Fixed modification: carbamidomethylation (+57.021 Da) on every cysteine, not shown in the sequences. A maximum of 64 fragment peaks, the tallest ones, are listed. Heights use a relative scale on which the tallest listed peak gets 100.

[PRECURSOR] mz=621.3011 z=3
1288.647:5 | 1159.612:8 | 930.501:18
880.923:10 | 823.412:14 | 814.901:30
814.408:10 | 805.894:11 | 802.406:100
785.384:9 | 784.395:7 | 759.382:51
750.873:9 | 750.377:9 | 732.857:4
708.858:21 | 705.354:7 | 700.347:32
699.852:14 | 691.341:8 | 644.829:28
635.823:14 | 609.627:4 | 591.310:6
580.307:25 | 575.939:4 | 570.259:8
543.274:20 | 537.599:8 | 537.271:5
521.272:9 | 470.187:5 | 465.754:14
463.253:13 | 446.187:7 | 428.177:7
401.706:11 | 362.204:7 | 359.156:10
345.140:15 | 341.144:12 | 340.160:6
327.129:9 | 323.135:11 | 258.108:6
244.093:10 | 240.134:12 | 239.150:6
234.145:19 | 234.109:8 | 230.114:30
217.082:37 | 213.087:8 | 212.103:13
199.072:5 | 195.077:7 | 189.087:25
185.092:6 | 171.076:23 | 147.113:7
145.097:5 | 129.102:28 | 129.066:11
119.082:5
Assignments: 147.113 -> y1 +K, 234.145 -> y2 +S, 362.204 -> y3 +Q, 463.253 -> y4 +T, 591.310 -> y5 +Q, 705.354 -> y6 +N, 802.406 -> y7 +P, 401.706 -> y7^2, 930.501 -> y8 +K, 465.754 -> y8^2, 1159.612 -> y10 +TQ, 580.307 -> y10^2, 1288.647 -> y11 +E, 644.829 -> y11^2, 708.858 -> y12^2 +Q, 759.382 -> y13^2 +T, 823.412 -> y14^2 +Q, 880.923 -> y15^2 +D, 217.082 -> b2 +TD, 345.140 -> b3 +Q, 446.187 -> b4 +T, 129.102 -> y1-18, 784.395 -> y7-18, 785.384 -> y7-17, 521.272 -> y9-17^2, 635.823 -> y11-18^2, 699.852 -> y12-18^2, 700.347 -> y12-17^2, 750.377 -> y13-18^2, 750.873 -> y13-17^2, 814.408 -> y14-18^2, 814.901 -> y14-17^2, 199.072 -> b2-18, 327.129 -> b3-18, 428.177 -> b4-18, 189.087 -> a2, 212.103 -> int PN, 230.114 -> int QT, 244.093 -> int DQ, 258.108 -> int QE, 340.160 -> int PNQ, 341.144 -> int TQE-18, 359.156 -> int TQE
Interpretation: TDQTQETQKPNQTQSK, 0.99
Mods: none; Elemental formula: C74H124N24O32; Monoisotopic mass: 1860.8813 Da; Error: +0.1 ppm; Matched intensity: 80%; Measured neutral mass: 1860.881 Da; Order not shown by the fragments: T7-Q8

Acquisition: The sample: run type: standard. Peptide fragmentation: HCD. The sample consists of synthetic peptides.